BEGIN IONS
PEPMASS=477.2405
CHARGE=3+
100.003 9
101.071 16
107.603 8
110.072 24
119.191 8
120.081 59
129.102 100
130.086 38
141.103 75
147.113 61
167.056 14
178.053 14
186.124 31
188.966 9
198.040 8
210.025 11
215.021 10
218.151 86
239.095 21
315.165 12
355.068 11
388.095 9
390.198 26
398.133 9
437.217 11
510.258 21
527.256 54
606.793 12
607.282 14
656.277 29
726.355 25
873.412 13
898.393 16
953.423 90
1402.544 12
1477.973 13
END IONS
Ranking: {"(cam)-KEEIFAQHGDAK": "low", "K(cam)EEIFAQHGDAK": "very low", "KE(cam)EIFAQHGDAK": "very low"}
The doubt is over which residue is modified.
Protein match: Small ribosomal subunit protein uS15 (rpsO, A5FJZ2)
Residues: 8-19
Labelled peaks, assuming the first:
101.071,immonium Q
110.072,immonium H
120.081,immonium F
129.102,y1-H2O
130.086,y1-NH3
147.113,y1
186.124,b1
218.151,y2
315.165,b2
390.198,y4
437.217,y8(2+)
527.256,y5
606.793,b10(2+)
726.355,y7
873.412,y8

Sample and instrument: Species: Flavobacterium johnsoniae. Recorded for this sample: strain: CJ1827 (streptomycin-resistant derivative of ATCC 17061); material: cell lysate; medium: Casitone Yeast Extract (CYE); extract: anti-GFP co-immunoprecipitation after DSSO cross-linking. Digestion was done with trypsin. MS used: Q Exactive Plus. Charge deconvolution was applied to those fragments whose charge was readable.